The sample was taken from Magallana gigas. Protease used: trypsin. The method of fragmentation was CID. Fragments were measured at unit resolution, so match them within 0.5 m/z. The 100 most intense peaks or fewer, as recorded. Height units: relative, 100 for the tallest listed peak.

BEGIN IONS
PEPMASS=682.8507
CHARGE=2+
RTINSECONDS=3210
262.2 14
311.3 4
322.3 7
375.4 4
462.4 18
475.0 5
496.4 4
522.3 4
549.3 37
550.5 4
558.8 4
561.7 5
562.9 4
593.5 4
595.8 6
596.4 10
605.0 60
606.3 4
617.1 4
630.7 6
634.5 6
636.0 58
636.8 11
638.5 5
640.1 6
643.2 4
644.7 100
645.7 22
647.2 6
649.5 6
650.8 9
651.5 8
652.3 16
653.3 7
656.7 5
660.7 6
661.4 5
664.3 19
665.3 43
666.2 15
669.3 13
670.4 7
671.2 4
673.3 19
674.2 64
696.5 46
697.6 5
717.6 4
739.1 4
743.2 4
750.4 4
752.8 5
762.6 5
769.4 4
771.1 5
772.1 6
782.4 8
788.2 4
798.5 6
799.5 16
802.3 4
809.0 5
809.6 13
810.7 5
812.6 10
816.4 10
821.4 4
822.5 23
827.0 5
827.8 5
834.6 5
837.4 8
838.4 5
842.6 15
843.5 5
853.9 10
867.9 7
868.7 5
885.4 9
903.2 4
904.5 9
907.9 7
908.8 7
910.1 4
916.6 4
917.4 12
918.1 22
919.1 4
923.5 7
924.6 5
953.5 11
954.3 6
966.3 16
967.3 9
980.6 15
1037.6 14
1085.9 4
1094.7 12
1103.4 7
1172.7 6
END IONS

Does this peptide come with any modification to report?
No, none to report.

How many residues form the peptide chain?
The peptide is 14 residues long.

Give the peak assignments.
262.2 is y2; 311.3 is b4-NH3; 375.4 is y3; 462.4 is y4; 549.3 is y5; 550.5 is y5 M+1; 605.0 is y12^2; 652.3 is b8-NH3; 653.3 is b8-NH3 M+1; 669.3 is b8; 670.4 is b8 M+1; 674.2 is p-H2O^2; 696.5 is y6; 697.6 is y6 M+1; 798.5 is b9-H2O; 799.5 is b9-NH3; 809.6 is y7; 810.7 is y7 M+1; 816.4 is b9; 885.4 is b10-H2O; 923.5 is y8; 924.6 is y8 M+1; 980.6 is y9; 1037.6 is y10; 1094.7 is y11; 1172.7 is b13-H2O

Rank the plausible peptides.
GVNGGGNLFSSLSR
Estimated probability: 99%
Runners-up: nothing close

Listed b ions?
b8 and b9.